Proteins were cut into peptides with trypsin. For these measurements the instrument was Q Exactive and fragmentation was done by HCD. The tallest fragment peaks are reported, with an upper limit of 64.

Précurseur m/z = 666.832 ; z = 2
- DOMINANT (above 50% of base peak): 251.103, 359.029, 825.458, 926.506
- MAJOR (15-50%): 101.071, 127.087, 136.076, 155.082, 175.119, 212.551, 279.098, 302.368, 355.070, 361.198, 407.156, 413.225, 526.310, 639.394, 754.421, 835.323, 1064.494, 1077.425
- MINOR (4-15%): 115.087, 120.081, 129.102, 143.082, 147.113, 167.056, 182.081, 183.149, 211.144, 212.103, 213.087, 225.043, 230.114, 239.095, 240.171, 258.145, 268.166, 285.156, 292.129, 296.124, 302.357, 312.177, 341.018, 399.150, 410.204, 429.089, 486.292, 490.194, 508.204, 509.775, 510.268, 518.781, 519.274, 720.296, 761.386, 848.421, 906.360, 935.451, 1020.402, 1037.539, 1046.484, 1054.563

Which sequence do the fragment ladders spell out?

The precursor ion (m/z 666.832, charge 2+) has a neutral mass of 1331.649 Da.

Take water plus a proton (19.018) as the start and read the y series from the C-terminus:
y1 175.119: +156.101 = R
y2 312.177: +137.058 = H
y3 413.225: +101.048 = T
y4 526.310: +113.085 = L/I
y5 639.394: +113.084 = L/I
y6 754.421: +115.027 = D
y7 825.458: +71.037 = A
y8 926.506: +101.048 = T
y9 1054.563: +128.057 = Q
End of the y ladder to MH+: 278.09 = possibly D + Y, or F + M, or M + M(+15.99) (order not shown)

b-ion ladder, read starting at the N-terminus, from a single proton (1.007):
b2 279.098: +278.091 = possibly D + Y, or F + M, or M + M(+15.99) (order not shown)
b3 407.156: +128.058 = Q
b4 508.204: +101.048 = T

Result: (278.091 Da)QTADLLTHR, incomplete where a mass is shown. Any L could be I.

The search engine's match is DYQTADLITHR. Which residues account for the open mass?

DY weighs 278.090, for the gap of 278.091.
Peptide mass: 1331.647 Da (calculated).

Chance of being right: 99%
Fragment matches:
m/z 101.071: imm Q
m/z 136.076: imm Y
m/z 175.119: y1
m/z 212.103: internal QT-18
m/z 230.114: internal QT
m/z 251.103: a2
m/z 279.098: b2
m/z 292.129: internal YQ
m/z 312.177: y2
m/z 407.156: b3
m/z 413.225: y3
m/z 490.194: b4-18
m/z 508.204: b4
m/z 518.781: y9-18^2
m/z 519.274: y9-17^2
m/z 526.310: y4
m/z 639.394: y5
m/z 754.421: y6
m/z 825.458: y7
m/z 926.506: y8
m/z 1037.539: y9-17
m/z 1054.563: y9